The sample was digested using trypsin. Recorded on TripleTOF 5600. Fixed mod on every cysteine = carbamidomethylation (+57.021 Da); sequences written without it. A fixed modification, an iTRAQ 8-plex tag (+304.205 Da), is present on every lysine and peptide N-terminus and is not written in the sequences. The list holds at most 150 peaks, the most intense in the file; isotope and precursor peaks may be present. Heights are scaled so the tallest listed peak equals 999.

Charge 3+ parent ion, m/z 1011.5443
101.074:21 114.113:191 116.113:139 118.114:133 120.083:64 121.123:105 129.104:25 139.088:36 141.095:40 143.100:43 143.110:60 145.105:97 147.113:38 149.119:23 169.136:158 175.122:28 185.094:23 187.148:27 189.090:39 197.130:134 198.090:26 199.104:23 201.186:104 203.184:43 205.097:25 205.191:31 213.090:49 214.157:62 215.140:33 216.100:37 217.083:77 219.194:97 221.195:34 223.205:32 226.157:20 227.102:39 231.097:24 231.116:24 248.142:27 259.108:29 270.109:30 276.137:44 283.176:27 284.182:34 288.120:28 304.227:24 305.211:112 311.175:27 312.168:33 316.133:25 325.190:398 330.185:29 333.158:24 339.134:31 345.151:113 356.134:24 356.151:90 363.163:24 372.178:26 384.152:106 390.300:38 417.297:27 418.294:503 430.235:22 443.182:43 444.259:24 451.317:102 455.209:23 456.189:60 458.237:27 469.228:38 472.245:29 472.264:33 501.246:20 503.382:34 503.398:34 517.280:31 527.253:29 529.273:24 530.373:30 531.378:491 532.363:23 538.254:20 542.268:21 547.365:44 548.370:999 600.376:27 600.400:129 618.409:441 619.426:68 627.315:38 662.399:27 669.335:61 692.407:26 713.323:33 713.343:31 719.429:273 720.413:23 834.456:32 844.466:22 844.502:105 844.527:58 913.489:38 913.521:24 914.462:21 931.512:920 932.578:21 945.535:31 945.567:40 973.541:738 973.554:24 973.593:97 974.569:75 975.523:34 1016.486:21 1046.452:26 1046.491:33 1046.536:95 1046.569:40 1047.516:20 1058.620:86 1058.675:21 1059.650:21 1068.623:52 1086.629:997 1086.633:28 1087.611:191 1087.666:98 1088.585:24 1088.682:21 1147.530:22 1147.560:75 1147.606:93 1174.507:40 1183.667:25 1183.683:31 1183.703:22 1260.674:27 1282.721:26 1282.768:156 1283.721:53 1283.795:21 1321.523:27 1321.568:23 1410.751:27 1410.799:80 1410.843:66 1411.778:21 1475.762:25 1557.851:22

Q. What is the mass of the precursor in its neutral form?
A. 3031.611 Da, i.e. (m/z − 1.00728) × 3.

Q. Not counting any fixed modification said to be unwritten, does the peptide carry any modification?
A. No reportable modification.

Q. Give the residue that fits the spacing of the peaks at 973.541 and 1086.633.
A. The residue mass of leucine or isoleucine (L/I) is 113.084, which matches the gap of 113.092.

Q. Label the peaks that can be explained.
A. 451.317 y1 | 226.157 y1^2+ | 548.370 y2 | 662.399 y3 | 719.429 y4 | 834.456 y5 | 931.512 y6 | 1046.536 y7 | 1260.674 y9 | 1475.762 y12 | 418.294 b1 | 531.378 b2 | 618.409 b3 | 844.502 b5 | 973.541 b6 | 1086.633 b7 | 1183.683 b8 | 1282.768 b9 | 1410.799 b10 | 1557.851 b11 | 913.489 y6-H2O | 600.400 b3-H2O | 1068.623 b7-H2O | 390.300 a1 | 503.382 a2 | 205.097 int(FG) | 215.140 int(TL) | 227.102 int(PE) | 270.109 int(PDG) | 363.163 int(FGGT) | 469.228 int(PEEL) | 529.273 int(PVQFG) | 305.211 tag ion | 114.113 tag reporter | 116.113 tag reporter | 118.114 tag reporter

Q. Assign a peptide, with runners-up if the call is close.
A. LISPEELPVQFGGTLTDPDGNPK
Probability: 99%

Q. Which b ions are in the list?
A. b1, b2, b3, b5, b6, b7, b8, b9, b10 and b11.